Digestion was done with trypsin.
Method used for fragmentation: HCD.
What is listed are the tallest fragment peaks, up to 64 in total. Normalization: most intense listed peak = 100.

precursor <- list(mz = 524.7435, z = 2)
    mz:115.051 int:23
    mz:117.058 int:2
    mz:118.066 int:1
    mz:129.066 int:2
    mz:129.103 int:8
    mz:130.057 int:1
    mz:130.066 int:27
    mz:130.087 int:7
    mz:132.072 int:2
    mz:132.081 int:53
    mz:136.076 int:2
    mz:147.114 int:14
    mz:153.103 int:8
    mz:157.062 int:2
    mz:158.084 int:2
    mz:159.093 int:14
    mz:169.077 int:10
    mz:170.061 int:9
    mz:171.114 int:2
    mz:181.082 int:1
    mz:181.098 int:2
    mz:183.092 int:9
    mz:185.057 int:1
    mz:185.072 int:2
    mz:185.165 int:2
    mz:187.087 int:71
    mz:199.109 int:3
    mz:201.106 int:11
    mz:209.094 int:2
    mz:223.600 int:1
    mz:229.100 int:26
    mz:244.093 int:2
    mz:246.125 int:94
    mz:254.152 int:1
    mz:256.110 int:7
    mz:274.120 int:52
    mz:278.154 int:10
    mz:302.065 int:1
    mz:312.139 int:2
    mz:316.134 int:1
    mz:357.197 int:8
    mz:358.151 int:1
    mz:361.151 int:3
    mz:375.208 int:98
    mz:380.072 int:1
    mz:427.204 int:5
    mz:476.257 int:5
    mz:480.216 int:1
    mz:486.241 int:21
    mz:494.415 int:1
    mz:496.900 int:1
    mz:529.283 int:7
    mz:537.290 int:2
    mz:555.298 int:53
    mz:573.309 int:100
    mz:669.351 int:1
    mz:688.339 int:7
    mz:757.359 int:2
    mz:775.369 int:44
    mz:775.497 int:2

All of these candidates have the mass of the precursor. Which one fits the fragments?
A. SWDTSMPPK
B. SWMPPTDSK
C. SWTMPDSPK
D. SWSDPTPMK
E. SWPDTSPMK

It is D, SWSDPTPMK.

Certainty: 99%
Ion assignments: y1-H2O = 129.103 | y1-NH3 = 130.087 | y1 = 147.114 | imm W = 159.093 | internal PT-CO = 171.114 | internal PT-H2O = 181.098 | internal PT = 199.109 | internal PM-CO = 201.106 | internal PM = 229.100 | a2 = 246.125 | b2-H2O = 256.110 | b2 = 274.120 | y2 = 278.154 | y3-H2O = 357.197 | b3 = 361.151 | y3 = 375.208 | internal PTPM = 427.204 | y4 = 476.257 | y5-H2O = 555.298 | y5 = 573.309 | y6 = 688.339 | y7-H2O = 757.359 | y7 = 775.369